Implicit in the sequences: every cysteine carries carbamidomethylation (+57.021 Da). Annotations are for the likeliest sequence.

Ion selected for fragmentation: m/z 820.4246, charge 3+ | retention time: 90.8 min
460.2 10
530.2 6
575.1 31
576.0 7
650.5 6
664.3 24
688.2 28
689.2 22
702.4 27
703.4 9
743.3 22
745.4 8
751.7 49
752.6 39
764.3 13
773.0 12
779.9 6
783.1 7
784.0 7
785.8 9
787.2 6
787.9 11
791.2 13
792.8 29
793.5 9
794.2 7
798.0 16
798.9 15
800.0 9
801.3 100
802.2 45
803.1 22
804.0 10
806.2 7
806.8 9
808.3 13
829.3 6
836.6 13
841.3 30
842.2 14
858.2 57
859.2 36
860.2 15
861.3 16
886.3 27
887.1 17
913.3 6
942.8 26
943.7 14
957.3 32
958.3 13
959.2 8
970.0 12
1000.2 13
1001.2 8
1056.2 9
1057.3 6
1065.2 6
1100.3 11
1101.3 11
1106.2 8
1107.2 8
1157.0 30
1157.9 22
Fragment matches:
- y4, 460.2
- y5 or b5, 575.1
- y6, 688.2
- b13^2+, 702.4
- b14^2+, 751.7
- y15^2+, 793.5
- y7, 801.3
- y7 M+1, 802.2
- y8, 858.2
- y8 M+1, 859.2
- b17^2+, 886.3
- b18^2+ or y18^2+, 942.8
- y9, 957.3
- y9 M+1, 958.3
- b21^2+, 1100.3
- b22^2+, 1157.0
Best match: EAMDKGELVSDDLVVGIIDEALK, 0.99
Calculated monoisotopic mass: 2458.2513 Da
Explained intensity: 47%
Bonds covered: 9 of 22
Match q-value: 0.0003

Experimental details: The proteins were cleaved with trypsin. The spectra were recorded with CID fragmentation. Fragment m/z values are accurate only to about 0.5.